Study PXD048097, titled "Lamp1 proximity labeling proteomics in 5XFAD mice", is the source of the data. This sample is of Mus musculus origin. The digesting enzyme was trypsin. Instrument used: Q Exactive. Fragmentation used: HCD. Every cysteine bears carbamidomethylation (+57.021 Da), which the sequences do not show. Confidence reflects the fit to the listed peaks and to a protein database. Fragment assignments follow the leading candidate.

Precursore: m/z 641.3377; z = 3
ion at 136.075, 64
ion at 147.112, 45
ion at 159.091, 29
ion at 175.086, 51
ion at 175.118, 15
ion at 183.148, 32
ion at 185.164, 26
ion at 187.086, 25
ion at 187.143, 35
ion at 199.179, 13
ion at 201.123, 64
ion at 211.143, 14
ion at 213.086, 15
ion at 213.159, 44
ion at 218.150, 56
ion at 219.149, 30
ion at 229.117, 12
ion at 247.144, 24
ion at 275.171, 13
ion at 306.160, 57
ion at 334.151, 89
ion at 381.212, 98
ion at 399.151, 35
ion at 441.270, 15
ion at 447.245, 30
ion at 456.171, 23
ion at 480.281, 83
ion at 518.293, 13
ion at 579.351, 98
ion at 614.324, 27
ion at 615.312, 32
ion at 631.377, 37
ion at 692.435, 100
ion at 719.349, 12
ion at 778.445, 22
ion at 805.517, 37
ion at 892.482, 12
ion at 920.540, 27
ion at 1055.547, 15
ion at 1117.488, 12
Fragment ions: 136.075 [immonium Y] | 147.112 [y1] | 159.091 [immonium W] | 185.164 [internal-LV-CO] | 201.123 [y2-NH3] | 213.086 [internal-PD] | 213.159 [internal-LV] | 218.150 [y2] | 229.117 [internal-DI] | 306.160 [a2] | 334.151 [b2] | 381.212 [y3] | 399.151 [internal-PDAD] | 441.270 [internal-DILV] | 447.245 [b3] | 480.281 [y4] | 579.351 [y5] | 692.435 [y6] | 719.349 [b6] | 805.517 [y7] | 920.540 [y8] | 1117.488 [b10]
Candidate: FWITNGPDADILVVYAK (near certain)
Modifications: none
Formula: C92H136N20O25
Theoretical neutral mass: 1920.9985 Da
Precursor error: -3.8 ppm
Bond coverage: 11 of 16
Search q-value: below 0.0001
From protein: Isovaleryl-CoA dehydrogenase, mitochondrial (Ivd, Q9JHI5)
Protein positions: 195-211
Species: Mus musculus
Measured neutral mass: 1920.991 Da